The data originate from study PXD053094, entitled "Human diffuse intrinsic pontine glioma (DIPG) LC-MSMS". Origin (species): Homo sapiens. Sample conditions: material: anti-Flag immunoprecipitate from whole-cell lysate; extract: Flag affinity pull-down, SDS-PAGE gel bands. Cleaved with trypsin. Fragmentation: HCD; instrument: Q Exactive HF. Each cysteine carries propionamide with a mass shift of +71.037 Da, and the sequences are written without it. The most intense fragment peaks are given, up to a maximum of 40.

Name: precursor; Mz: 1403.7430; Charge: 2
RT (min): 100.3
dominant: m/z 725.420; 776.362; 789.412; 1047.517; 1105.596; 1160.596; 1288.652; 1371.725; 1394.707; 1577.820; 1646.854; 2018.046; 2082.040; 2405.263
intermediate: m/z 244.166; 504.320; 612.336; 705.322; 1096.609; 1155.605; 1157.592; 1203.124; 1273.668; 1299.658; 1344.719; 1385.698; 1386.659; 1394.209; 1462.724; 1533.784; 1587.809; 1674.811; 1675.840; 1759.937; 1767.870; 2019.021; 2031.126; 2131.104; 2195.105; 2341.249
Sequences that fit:
1. SGEKPLLGGSLMEYAILSAIAAM(+15.99)NEPK, probability 90%
PTMs: oxidation on M23
Calculated mass: 2805.4293 Da
Mass error: +15.0 ppm
Bond coverage: 12 of 26
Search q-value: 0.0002
Protein: Heterochromatin protein 1-binding protein 3 (HP1BP3, Q5SSJ5)
Residues whose order the peaks leave open: S1-K4, P5-L6, G8-L11, M12-E13, S18-I20, A22-E25, P26-K27
Annotation: 244.166 [y2] | 612.336 [b6] | 705.322 [y6] | 725.420 [b7] | 776.362 [y7] | 1047.517 [y10] | 1096.609 [y11-CH4SO] | 1160.596 [y11] | 1203.124 [y23(2+)] | 1273.668 [y12] | 1299.658 [b13] | 1344.719 [y13] | 1371.725 [prec-CH4SO(2+)] | 1394.707 [prec-H2O(2+)] | 1462.724 [b14] | 1533.784 [b15] | 1646.854 [b16] | 1759.937 [b17] | 1767.870 [y16] | 2082.040 [y20] | 2131.104 [y21-CH4SO] | 2195.105 [y21] | 2341.249 [y23-CH4SO] | 2405.263 [y23]